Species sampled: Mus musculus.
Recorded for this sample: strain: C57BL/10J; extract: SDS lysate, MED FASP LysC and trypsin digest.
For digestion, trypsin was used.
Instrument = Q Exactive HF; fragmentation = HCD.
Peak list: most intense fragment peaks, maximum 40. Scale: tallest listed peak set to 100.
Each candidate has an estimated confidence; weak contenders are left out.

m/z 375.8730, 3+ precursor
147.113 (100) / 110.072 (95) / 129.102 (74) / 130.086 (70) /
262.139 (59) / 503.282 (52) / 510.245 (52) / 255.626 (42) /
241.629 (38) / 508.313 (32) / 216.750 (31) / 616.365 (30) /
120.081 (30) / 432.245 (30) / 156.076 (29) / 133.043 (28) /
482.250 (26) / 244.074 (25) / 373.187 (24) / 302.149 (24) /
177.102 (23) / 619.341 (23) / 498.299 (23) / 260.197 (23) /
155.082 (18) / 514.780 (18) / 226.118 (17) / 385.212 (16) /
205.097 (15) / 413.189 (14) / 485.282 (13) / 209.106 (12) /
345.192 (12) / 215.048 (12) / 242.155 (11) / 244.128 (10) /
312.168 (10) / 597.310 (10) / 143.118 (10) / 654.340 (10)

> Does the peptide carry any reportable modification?
None to report.

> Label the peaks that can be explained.
y1 +K (147.113) | y2 +D (262.139) | y4 +GL (432.245) | y5 +A (503.282) | y6 +L (616.365) | y10^2 (514.780) | b2 +PG (155.082) | b3 +F (302.149) | b4 +A (373.187) | b5 +H (510.245) | b5^2 (255.626) | b6^2 +L (312.168) | y1-18 (129.102) | y1-17 (130.086) | y2-18 (244.128) | a4 (345.192) | a5 (482.250) | int. GF-28 (177.102) | int. GF (205.097) | immonium H (110.072) | immonium F (120.081)

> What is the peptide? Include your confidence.
PGFAHLAGLDK
Confidence in the match: confident, 99%

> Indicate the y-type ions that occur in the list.
y1, y2, y4, y5, y6 and y10.

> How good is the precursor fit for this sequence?
m/z (calc) = 375.8732; error = -0.6 ppm.

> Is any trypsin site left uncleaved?
There are none.

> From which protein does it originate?
NADH dehydrogenase [ubiquinone] iron-sulfur protein 2, mitochondrial (Ndufs2, Q91WD5), residues 427 to 437.